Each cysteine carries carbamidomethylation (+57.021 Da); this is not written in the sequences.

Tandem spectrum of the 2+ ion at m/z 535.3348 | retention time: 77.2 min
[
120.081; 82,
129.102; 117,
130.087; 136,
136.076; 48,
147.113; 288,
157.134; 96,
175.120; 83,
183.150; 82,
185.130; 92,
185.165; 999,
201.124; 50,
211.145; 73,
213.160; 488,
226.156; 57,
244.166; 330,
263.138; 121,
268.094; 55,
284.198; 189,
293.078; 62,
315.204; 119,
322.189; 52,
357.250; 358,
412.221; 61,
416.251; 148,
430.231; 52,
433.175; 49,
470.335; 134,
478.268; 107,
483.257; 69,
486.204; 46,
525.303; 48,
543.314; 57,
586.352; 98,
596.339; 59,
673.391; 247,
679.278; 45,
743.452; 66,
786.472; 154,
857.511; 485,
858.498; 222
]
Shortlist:
1. VIALSGITAPK - 0.99
Modified residues: none
Calculated monoisotopic mass: 1068.6543 Da
Mass error: +0.7 ppm
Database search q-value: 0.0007
From protein: Staphylococcal nuclease domain-containing protein 1 (Tudor-SN, D9N4J4)
Precursor neutral mass: 1068.655 Da
Order not fixed by the main ion series: V1-I2, G6-I7
Peaks accounted for:
185.165 a2
213.160 b2
857.511 y9
244.166 y2
147.113 y1
673.391 y7
284.198 b3
786.472 y8
416.251 y4
130.087 y1-NH3
315.204 y3
129.102 y1-H2O
586.352 y6
157.134 int IA-CO
185.130 int IA
226.156 y2-H2O
201.124 int LS

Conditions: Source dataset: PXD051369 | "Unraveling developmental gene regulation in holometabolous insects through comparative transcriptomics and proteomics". The material is from Bombyx mori. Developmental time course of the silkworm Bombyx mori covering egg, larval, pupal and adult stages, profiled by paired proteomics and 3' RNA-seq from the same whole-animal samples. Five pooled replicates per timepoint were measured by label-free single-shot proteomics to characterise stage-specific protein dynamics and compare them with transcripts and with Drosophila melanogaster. Proteins were cut into peptides with trypsin. MS2 spectra: HCD, acquired on Orbitrap Exploris 480.